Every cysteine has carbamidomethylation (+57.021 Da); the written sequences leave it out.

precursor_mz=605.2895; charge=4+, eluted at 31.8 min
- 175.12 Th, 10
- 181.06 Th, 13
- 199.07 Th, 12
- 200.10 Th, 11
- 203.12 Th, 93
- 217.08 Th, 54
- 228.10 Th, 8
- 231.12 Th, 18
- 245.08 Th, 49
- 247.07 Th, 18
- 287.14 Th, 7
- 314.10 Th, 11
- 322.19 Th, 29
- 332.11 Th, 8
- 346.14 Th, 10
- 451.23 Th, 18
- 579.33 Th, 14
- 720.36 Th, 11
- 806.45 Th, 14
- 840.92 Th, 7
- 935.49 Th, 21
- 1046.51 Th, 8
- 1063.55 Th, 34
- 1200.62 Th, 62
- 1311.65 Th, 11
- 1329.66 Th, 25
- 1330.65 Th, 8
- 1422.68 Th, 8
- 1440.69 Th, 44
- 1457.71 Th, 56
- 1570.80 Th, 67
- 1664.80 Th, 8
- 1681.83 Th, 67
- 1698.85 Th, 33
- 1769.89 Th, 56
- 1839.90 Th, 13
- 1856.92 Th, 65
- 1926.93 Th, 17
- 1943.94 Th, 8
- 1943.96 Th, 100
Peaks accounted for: 175.12 y1, 322.19 y2, 451.23 y3, 579.33 y4, 806.45 y6, 935.49 y7, 1063.55 y8, 1200.62 y9, 1329.66 y10, 1457.71 y11, 1570.80 y12, 1698.85 y13, 1769.89 y14, 1856.92 y15, 1943.96 y16, 231.12 b2, 346.14 b3, 1311.65 y10-H2O, 1440.69 y11-NH3, 720.36 y11-H2O 2+, 1681.83 y13-NH3, 840.92 y13-H2O 2+, 1839.90 y15-NH3, 1926.93 y16-NH3, 203.12 a2, 199.07 internal ES-H2O, 200.10 internal AQ, 217.08 internal ES, 245.08 internal DE, 247.07 internal MD, 287.14 internal SAQ, 314.10 internal DES-H2O, 332.11 internal DES
Top candidate: VMDESSAQIQEHQENLKEFR
Conf.: confident, 99%
Mods: none | Elemental formula: C101H160N30O37S | Bonds covered: 17 of 19 | Protein's organism: Sordaria macrospora | Observed mass: 2417.129 Da

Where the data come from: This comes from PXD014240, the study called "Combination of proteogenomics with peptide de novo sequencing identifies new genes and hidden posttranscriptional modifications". Sample organism: Sordaria macrospora. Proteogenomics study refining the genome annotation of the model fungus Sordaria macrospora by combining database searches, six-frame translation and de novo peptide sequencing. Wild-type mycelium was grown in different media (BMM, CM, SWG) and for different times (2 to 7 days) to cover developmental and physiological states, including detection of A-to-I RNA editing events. The sample: strain: R19027 (wild type); genotype: wild type; genome: PRJNA391581; material: mycelium; time: 7 days; medium: BMM liquid medium; method: trypsin digestion, pH 8. Cleaved with trypsin.